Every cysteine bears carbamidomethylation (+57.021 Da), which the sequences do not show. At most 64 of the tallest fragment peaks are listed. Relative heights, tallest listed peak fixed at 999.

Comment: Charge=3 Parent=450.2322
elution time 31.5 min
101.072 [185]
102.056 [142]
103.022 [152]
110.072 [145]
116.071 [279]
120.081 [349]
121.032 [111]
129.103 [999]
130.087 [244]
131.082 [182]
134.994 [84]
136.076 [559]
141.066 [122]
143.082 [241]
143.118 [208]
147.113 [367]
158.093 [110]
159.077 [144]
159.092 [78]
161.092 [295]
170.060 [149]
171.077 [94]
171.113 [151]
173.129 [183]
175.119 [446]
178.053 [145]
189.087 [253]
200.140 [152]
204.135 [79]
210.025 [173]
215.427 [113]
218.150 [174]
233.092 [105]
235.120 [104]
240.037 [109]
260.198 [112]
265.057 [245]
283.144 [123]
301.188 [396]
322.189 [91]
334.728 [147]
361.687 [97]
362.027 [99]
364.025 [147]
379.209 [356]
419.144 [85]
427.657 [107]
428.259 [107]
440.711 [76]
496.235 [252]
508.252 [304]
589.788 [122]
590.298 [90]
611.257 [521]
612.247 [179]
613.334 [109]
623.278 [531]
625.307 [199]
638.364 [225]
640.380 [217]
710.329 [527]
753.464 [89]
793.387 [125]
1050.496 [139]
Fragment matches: 101.07 -> imm(Q); 102.06 -> imm(E); 120.08 -> imm(F); 143.12 -> a2; 158.09 -> y1-NH3; 171.11 -> b2; 175.12 -> y1; 322.19 -> y2; 379.21 -> y3; 508.25 -> y4; 589.79 -> y10^2+; 613.33 -> b6; 623.28 -> y5; 625.31 -> y11^2+; 793.39 -> y7; 1050.50 -> y9
Interpretation: VAKEQGLDEGFR (prob. 99%)

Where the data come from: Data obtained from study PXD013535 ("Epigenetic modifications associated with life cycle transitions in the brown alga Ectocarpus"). The biological material was derived from Ectocarpus siliculosus. Sample details: strain: Ec32; material: histones from isolated nuclei; extract: acid-extracted histones, SDS-PAGE gel band, protease digest. Digestion was done with trypsin. Fragmentation was carried out by HCD, with Q Exactive HF-X as the instrument.